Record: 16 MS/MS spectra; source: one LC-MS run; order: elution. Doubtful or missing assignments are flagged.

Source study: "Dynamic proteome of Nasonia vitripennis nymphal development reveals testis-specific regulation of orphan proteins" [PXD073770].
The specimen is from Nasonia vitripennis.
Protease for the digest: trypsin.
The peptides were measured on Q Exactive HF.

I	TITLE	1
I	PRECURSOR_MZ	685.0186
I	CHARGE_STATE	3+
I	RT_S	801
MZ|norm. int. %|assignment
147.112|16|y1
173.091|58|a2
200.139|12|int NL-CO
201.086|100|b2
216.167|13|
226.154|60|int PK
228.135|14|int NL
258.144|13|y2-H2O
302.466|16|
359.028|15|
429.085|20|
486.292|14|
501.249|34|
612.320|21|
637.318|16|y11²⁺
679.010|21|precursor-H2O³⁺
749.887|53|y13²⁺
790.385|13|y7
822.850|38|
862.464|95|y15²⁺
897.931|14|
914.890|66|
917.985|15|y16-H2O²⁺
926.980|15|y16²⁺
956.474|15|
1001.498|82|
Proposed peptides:
1) AEEPKPKPKEEENLSAEK (90%)

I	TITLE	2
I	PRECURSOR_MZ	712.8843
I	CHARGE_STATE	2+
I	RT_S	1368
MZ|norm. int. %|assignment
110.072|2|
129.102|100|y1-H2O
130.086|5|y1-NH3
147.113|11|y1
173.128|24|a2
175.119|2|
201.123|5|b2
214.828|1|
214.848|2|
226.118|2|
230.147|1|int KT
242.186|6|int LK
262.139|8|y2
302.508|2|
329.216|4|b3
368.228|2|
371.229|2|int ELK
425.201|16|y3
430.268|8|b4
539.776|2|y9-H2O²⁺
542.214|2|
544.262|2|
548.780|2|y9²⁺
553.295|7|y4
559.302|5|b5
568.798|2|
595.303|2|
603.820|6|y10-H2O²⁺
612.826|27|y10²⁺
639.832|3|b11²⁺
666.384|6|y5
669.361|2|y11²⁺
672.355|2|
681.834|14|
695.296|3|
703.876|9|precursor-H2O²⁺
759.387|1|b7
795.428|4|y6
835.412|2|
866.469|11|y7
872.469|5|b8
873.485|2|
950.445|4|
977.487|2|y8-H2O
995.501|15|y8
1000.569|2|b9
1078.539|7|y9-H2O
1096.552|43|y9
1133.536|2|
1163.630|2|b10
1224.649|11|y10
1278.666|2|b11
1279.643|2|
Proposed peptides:
1) SLKTEAELKYDK (99%)

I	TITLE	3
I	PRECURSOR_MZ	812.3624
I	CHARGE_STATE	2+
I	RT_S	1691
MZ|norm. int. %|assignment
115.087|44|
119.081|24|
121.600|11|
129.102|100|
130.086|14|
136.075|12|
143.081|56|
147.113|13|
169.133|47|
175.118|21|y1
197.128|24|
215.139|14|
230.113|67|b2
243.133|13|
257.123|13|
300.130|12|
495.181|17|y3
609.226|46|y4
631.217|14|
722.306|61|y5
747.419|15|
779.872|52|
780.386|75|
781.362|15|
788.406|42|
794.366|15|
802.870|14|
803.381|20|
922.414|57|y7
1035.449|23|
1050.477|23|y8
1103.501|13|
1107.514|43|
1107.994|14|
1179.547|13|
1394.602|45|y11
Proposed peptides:
1) TQSEQQTVLNC(+57.02)C(+57.02)R (99%)

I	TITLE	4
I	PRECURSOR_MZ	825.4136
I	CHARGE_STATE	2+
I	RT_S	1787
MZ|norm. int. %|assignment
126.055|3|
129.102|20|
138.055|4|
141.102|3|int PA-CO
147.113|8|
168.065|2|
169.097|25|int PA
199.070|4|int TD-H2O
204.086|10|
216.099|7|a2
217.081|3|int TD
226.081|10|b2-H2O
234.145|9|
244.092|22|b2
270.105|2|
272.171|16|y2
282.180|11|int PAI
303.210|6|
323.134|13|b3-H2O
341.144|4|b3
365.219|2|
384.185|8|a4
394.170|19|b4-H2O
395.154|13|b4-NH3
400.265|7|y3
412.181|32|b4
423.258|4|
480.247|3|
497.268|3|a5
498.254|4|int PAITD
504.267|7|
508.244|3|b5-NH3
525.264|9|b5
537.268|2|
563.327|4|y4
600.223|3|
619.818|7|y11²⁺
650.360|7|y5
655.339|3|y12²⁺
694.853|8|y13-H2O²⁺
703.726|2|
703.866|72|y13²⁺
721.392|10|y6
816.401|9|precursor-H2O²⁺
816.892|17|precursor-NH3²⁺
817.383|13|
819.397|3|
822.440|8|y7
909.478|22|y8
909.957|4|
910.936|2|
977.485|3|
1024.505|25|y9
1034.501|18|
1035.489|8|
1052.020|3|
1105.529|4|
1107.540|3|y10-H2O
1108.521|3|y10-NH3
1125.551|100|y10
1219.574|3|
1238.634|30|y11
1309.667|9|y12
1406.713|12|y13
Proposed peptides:
1) ENPAITDSTASYKPR (99%)

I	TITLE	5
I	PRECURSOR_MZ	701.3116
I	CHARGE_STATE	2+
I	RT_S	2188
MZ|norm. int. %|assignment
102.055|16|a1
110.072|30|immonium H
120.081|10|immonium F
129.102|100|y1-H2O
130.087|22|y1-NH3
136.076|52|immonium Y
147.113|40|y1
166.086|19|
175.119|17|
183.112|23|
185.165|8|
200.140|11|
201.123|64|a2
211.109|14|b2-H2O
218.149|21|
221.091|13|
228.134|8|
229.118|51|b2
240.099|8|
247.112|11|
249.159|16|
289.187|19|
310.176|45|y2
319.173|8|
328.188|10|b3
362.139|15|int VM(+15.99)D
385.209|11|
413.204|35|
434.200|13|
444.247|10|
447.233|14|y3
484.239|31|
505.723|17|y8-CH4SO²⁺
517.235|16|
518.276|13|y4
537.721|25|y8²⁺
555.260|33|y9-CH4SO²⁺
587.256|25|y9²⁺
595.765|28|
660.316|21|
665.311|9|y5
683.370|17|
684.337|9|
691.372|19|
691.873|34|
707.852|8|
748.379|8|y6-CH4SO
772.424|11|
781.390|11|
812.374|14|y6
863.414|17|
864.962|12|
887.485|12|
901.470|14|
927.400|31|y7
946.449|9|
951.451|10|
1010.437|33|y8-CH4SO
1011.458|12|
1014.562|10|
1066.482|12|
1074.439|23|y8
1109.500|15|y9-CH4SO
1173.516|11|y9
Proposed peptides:
1) EVVM(+15.99)DFM(+15.99)AHYK (99%)

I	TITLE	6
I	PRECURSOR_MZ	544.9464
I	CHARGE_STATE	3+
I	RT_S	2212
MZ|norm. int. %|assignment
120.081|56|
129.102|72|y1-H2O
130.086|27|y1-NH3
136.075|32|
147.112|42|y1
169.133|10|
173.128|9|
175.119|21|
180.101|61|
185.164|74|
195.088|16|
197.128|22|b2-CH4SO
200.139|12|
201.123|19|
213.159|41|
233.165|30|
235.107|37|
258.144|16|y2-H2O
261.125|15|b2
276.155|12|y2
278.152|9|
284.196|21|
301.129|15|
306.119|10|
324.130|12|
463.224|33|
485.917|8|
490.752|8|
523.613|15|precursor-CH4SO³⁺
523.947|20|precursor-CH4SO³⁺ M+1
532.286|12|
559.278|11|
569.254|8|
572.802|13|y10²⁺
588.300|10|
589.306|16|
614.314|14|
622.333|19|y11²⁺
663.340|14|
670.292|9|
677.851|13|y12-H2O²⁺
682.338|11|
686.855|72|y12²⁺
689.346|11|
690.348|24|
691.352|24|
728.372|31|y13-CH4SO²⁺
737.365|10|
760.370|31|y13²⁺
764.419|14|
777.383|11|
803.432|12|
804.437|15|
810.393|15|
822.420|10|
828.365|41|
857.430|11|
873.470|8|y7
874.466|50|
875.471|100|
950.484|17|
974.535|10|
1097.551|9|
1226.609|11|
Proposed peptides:
1) LM(+15.99)EVEAARQELAEK (99%)
Probably mixed in: KLENEFPNSINSSR (3+, m/z 545.61): y1 175.119, y4 463.224, b5 614.314, y6 663.340, y7 777.383

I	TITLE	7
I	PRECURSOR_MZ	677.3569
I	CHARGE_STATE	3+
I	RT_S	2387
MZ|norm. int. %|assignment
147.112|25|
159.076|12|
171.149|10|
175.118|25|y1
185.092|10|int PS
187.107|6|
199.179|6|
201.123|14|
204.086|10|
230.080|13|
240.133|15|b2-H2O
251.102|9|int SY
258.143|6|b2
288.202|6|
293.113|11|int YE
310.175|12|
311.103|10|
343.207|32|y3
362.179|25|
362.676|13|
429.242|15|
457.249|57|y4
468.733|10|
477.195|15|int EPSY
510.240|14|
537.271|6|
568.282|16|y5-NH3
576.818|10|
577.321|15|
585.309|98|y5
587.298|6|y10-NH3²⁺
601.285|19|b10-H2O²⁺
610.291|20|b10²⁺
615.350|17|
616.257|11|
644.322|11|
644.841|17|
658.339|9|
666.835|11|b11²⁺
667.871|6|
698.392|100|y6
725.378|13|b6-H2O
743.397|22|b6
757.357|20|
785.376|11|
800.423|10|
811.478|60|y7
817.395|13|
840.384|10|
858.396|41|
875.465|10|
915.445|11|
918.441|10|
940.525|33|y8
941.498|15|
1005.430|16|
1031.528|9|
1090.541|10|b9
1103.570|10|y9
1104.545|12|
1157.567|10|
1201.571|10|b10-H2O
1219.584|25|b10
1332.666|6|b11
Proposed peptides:
1) EKKEVEPSYEILQNPAR (99%)

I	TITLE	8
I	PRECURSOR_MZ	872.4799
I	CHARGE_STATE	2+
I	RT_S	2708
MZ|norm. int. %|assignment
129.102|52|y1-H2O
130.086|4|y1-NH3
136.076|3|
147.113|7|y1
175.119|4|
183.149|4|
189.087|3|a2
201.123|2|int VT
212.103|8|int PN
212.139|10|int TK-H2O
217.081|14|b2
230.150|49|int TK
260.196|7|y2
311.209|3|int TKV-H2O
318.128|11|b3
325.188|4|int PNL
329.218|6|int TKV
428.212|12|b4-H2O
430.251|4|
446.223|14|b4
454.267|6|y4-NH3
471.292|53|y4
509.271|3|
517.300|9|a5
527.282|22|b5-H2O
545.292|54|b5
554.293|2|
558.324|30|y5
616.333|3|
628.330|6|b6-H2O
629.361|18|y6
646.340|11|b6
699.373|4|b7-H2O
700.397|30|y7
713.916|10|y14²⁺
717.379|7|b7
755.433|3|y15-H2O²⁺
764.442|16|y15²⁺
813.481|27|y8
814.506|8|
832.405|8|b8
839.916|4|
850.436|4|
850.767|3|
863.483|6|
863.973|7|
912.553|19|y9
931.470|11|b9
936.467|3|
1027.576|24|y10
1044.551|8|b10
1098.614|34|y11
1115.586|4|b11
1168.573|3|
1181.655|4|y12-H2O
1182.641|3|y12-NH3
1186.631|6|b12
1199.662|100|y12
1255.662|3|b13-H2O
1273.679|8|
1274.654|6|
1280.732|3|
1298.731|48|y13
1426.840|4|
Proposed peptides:
1) SETKVTADVIAASPNLK (99%)

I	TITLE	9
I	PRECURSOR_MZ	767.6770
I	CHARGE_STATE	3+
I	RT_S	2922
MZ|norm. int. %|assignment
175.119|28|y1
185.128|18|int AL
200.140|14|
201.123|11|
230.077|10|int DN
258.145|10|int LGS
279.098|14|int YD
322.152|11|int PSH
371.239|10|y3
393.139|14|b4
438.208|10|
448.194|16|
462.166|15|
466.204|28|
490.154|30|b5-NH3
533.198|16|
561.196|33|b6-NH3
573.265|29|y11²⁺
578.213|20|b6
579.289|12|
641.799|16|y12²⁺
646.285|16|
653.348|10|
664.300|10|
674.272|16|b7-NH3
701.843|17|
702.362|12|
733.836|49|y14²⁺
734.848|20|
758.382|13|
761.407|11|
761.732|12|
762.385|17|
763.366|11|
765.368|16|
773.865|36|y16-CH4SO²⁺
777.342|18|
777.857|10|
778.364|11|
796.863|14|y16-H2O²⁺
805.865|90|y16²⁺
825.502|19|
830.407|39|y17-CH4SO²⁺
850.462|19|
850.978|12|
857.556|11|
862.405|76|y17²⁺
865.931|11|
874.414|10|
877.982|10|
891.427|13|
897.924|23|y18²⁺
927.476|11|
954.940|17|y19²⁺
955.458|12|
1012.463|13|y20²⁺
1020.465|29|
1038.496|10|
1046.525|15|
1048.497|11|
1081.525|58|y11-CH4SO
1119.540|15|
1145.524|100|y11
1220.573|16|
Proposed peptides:
1) GGYDNALGSPSHPGMM(+15.99)GGPMPVR (40%)
2) GGYDNALGSPSHPGM(+15.99)MGGPMPVR (40%)
3) GGYDNALGSPSHPGMMGGPM(+15.99)PVR (15%)
The doubt is over which residue is modified.

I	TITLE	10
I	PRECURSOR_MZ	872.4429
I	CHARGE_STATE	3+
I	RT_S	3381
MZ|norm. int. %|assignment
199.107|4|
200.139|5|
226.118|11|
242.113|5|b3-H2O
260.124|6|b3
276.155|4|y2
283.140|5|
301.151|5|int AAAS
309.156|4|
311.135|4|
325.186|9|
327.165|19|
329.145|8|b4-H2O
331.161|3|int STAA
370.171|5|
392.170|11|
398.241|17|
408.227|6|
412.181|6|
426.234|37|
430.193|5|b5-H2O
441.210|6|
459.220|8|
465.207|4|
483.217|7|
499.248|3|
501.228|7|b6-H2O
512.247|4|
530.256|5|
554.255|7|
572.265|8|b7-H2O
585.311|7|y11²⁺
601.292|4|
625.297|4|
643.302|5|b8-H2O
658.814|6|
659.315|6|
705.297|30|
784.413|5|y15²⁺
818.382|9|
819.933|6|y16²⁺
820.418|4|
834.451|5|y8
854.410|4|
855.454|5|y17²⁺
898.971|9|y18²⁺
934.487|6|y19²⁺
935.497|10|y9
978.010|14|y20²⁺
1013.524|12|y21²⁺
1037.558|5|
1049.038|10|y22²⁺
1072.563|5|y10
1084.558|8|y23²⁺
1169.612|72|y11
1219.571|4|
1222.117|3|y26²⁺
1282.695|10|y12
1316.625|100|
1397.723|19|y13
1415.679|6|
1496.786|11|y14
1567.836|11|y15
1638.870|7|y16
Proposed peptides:
1) TASSTAAASASAAAVDIPHTSSGLTIEK (99%)

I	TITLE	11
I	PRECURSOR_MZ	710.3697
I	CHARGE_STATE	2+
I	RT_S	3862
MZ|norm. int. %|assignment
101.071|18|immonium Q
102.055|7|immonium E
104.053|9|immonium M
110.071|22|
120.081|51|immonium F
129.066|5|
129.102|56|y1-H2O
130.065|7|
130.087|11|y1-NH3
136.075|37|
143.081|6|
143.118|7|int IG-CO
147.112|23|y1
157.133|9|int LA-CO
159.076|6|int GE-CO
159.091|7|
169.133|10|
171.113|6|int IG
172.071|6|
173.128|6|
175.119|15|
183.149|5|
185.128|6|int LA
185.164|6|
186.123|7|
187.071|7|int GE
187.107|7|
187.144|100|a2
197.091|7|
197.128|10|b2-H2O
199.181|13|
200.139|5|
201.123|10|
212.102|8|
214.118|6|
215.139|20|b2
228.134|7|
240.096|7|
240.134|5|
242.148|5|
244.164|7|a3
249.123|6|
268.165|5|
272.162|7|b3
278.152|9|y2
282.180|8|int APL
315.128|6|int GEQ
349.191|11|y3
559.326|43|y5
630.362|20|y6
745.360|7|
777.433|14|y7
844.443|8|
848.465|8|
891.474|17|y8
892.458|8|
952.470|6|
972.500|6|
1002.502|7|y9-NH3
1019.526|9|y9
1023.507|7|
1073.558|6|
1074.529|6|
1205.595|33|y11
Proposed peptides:
1) TIGEQNFAPLAMK (99%)

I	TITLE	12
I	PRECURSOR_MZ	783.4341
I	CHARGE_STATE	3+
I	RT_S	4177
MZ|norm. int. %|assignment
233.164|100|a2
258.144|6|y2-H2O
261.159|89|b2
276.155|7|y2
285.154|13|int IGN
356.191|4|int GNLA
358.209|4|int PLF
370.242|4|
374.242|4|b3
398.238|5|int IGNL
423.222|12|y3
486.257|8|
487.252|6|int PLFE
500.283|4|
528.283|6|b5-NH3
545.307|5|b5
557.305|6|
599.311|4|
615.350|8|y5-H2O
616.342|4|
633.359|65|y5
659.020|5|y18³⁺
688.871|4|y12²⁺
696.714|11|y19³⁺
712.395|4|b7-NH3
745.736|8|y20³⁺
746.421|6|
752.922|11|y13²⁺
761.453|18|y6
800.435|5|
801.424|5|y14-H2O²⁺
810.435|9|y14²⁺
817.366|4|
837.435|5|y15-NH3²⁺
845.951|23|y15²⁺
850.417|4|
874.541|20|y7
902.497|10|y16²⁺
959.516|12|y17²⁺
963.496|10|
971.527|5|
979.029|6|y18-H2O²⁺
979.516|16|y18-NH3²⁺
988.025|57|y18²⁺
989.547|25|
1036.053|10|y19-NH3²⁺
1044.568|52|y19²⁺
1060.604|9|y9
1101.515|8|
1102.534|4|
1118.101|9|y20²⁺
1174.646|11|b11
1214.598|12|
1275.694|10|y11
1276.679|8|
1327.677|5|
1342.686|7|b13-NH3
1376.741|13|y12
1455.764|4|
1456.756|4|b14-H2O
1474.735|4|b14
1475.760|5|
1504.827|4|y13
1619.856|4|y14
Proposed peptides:
1) IFIGNLADKTTNADIKPLFEK (99%)

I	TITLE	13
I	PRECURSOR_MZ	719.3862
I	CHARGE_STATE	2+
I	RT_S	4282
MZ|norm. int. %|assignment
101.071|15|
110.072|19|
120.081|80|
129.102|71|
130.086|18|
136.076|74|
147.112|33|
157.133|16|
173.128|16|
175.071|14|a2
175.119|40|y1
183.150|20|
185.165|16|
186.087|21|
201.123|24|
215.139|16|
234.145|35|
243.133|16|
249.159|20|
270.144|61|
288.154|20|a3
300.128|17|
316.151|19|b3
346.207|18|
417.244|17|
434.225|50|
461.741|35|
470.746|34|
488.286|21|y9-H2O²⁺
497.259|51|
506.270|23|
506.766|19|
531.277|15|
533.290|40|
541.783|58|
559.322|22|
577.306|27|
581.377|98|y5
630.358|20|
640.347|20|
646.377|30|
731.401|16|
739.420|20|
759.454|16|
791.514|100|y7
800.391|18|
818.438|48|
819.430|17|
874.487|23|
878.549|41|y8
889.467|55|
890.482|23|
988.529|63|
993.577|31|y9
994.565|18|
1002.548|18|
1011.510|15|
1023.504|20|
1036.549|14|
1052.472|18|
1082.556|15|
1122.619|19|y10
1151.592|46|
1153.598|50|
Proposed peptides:
1) SDIEDSPIPPVLR (98%)
Probably mixed in: SSLYNDLLVAESK (2+, m/z 719.88): y1 147.112, y2 234.145, y4 434.225, y5 533.290, y6 646.377, y8 874.487, y9 988.529, y10 1151.592

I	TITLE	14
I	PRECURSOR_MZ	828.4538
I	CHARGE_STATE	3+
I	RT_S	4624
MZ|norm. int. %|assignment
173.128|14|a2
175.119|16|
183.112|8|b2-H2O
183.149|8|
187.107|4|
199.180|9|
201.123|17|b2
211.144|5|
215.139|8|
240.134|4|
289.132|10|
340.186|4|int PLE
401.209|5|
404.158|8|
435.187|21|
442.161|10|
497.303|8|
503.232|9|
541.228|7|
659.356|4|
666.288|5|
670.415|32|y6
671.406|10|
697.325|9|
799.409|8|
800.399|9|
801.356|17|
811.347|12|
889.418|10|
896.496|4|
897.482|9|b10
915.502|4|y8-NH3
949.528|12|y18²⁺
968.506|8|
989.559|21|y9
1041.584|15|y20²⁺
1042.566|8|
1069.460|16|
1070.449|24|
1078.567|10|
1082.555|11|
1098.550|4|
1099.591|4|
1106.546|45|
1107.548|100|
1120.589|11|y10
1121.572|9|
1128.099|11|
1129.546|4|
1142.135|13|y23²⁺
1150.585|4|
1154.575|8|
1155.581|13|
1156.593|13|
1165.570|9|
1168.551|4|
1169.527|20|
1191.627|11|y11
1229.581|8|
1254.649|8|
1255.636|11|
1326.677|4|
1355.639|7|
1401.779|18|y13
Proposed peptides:
1) VTSGGPSPTLGKPIAMGYVPLELAK (90%)

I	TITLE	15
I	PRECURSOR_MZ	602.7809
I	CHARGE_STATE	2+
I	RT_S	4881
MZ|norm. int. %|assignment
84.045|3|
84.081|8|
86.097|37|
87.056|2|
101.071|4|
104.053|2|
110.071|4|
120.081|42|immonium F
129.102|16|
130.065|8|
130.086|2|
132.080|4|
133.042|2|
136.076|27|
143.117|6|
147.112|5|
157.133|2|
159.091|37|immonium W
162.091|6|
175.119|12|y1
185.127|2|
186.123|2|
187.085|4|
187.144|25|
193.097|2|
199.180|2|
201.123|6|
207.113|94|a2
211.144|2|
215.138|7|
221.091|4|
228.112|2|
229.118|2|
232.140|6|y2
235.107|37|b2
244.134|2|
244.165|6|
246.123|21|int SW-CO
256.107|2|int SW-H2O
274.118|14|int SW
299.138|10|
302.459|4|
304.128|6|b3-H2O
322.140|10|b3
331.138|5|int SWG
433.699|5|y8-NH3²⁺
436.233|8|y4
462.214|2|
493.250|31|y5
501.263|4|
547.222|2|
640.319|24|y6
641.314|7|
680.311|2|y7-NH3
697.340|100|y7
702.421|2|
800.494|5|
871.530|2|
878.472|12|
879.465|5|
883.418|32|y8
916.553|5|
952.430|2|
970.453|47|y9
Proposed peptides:
1) SFSWGFGGFGR (99%)

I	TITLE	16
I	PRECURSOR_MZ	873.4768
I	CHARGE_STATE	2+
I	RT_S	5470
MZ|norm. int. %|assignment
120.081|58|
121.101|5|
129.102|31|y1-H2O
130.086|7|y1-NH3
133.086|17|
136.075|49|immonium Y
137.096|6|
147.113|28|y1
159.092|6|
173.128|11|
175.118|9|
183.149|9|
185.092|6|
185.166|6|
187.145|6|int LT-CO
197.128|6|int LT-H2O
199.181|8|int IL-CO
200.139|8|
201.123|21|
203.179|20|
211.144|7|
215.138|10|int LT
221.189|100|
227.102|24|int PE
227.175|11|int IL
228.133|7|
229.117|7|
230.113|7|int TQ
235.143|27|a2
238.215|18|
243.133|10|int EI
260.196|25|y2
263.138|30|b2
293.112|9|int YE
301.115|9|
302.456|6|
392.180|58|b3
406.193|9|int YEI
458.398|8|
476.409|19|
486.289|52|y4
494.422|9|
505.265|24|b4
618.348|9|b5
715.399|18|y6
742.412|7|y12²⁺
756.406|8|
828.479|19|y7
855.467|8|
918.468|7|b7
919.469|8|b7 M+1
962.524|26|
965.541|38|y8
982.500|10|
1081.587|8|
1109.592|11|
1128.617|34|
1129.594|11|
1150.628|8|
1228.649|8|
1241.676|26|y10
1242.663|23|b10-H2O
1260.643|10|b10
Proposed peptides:
1) VYEILYHLTQPEIK (99%)